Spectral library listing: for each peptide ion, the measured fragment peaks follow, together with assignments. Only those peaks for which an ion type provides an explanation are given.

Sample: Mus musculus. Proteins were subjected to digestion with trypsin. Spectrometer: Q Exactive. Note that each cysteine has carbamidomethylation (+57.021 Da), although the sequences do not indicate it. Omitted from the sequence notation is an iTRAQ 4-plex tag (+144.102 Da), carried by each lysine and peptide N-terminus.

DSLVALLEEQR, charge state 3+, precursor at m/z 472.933
102.055 76 imm E
145.109 80 intact tag
158.092 22 y1-NH3
175.119 100 y1
232.142 47 a1
303.177 35 y2
347.171 18 b2
429.734 31 y7++
432.220 19 y3
460.254 58 b3
543.253 23 y4-H2O
559.321 65 b4
561.263 61 y4
630.358 69 b5
674.349 40 y5
858.462 24 y7
Confidence: 0.98